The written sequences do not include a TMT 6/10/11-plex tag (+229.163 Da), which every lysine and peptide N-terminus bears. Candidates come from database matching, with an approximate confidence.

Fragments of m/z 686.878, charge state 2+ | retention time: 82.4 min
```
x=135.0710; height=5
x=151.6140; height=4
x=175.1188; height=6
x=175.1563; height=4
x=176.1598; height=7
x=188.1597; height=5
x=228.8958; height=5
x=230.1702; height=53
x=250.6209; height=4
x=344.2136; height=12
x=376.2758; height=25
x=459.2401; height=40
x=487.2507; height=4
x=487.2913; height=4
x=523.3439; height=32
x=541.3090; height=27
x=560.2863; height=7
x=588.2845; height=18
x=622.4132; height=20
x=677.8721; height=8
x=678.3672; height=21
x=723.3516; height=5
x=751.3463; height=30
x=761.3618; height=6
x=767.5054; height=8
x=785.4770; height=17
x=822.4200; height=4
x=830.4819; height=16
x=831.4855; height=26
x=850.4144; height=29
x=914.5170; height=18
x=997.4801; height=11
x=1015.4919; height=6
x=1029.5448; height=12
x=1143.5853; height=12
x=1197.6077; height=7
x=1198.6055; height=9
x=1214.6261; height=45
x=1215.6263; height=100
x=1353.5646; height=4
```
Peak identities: {"376.2758": "y1", "523.3439": "y2", "622.4132": "y3", "785.4770": "y4", "914.5170": "y5", "1029.5448": "y6", "344.2136": "b1", "459.2401": "b2", "588.2845": "b3", "751.3463": "b4", "850.4144": "b5", "997.4801": "b6", "560.2863": "a3", "723.3516": "a4", "822.4200": "a5", "677.8721": "precursor-H2O++", "678.3672": "precursor-NH3++", "230.1702": "intact tag"}
Top hit: NDEYVFK
Estimated confidence: very high
Elemental formula: C58[13C]8H99N11[15N]2O18
Calculated monoisotopic mass: 1371.7440 Da
Share of listed intensity explained: 54%
Cleavages seen: 6 of 6
Residues the ladder does not order: none

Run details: organism=Lacticaseibacillus rhamnosus. Sample conditions: strain: BS-Pro-8 (KCTC 15876BP); material: bacterial vesicles (extracellular vesicles and cell-derived vesicles, pooled); method: TMT 6-plex, nano-LC C18, Orbitrap Exploris 480; tmt channels: extracellular vesicles and cell-derived vesicles. The digestion used trypsin. The data were collected using HCD fragmentation.